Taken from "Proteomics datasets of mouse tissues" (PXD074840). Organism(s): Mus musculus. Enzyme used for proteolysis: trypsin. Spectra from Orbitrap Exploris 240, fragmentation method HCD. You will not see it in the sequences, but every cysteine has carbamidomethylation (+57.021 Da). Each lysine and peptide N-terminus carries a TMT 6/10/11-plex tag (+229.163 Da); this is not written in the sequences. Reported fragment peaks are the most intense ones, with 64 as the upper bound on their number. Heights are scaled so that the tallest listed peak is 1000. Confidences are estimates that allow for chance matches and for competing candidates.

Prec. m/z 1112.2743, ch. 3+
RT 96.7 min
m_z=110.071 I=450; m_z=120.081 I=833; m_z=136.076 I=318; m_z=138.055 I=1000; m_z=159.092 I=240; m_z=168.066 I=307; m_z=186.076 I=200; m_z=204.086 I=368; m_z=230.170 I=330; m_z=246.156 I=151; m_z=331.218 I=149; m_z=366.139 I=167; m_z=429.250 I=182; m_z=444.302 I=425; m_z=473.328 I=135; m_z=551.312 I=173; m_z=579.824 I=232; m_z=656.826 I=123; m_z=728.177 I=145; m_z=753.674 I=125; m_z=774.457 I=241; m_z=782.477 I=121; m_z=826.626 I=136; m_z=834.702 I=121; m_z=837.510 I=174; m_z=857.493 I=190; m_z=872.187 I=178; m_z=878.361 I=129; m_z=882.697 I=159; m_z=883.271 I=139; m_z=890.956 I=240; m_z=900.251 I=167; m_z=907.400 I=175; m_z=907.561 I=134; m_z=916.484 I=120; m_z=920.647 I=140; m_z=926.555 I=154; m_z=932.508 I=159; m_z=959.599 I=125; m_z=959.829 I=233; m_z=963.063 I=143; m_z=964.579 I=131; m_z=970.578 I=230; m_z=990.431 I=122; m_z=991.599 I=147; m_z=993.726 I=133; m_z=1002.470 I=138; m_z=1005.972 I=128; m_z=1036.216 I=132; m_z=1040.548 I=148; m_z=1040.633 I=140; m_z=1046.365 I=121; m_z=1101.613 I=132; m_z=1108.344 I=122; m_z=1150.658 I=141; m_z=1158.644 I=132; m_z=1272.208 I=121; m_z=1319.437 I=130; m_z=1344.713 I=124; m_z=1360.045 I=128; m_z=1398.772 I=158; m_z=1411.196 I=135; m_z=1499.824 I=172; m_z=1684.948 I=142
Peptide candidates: {"TLPTNTLMGFGAFAALTTFWYATRPK": "high"}
Modifications: only the fixed ones; Formula: C152[13C]8H242N34[15N]2O39S; Calculated mass: 3333.7990 Da; Explained intensity: 30%; Organism: Mus musculus; Precursor neutral mass: 3333.801 Da; Stretches of unproven order: P3-T6, F10-L16, T18-F19, Y21-R24, P25-K26
Peak annotations:
m_z=110.071 I=450 ann=?; m_z=120.081 I=833 ann=immonium F; m_z=136.076 I=318 ann=immonium Y; m_z=138.055 I=1000 ann=?; m_z=159.092 I=240 ann=immonium W; m_z=168.066 I=307 ann=?; m_z=186.076 I=200 ann=?; m_z=204.086 I=368 ann=?; m_z=230.170 I=330 ann=tag ion; m_z=246.156 I=151 ann=?; m_z=331.218 I=149 ann=b1; m_z=366.139 I=167 ann=?; m_z=429.250 I=182 ann=?; m_z=444.302 I=425 ann=b2; m_z=473.328 I=135 ann=y2; m_z=551.312 I=173 ann=?; m_z=579.824 I=232 ann=?; m_z=656.826 I=123 ann=?; m_z=728.177 I=145 ann=?; m_z=753.674 I=125 ann=?; m_z=774.457 I=241 ann=?; m_z=782.477 I=121 ann=?; m_z=826.626 I=136 ann=?; m_z=834.702 I=121 ann=?; m_z=837.510 I=174 ann=?; m_z=857.493 I=190 ann=b6; m_z=872.187 I=178 ann=?; m_z=878.361 I=129 ann=?; m_z=882.697 I=159 ann=?; m_z=883.271 I=139 ann=?; m_z=890.956 I=240 ann=?; m_z=900.251 I=167 ann=?; m_z=907.400 I=175 ann=?; m_z=907.561 I=134 ann=?; m_z=916.484 I=120 ann=?; m_z=920.647 I=140 ann=?; m_z=926.555 I=154 ann=?; m_z=932.508 I=159 ann=?; m_z=959.599 I=125 ann=?; m_z=959.829 I=233 ann=?; m_z=963.063 I=143 ann=?; m_z=964.579 I=131 ann=y6; m_z=970.578 I=230 ann=b7; m_z=990.431 I=122 ann=?; m_z=991.599 I=147 ann=?; m_z=993.726 I=133 ann=?; m_z=1002.470 I=138 ann=?; m_z=1005.972 I=128 ann=?; m_z=1036.216 I=132 ann=?; m_z=1040.548 I=148 ann=?; m_z=1040.633 I=140 ann=?; m_z=1046.365 I=121 ann=?; m_z=1101.613 I=132 ann=b8; m_z=1108.344 I=122 ann=?; m_z=1150.658 I=141 ann=y7; m_z=1158.644 I=132 ann=b9; m_z=1272.208 I=121 ann=?; m_z=1319.437 I=130 ann=?; m_z=1344.713 I=124 ann=b11-H2O; m_z=1360.045 I=128 ann=?; m_z=1398.772 I=158 ann=y9; m_z=1411.196 I=135 ann=?; m_z=1499.824 I=172 ann=y10; m_z=1684.948 I=142 ann=?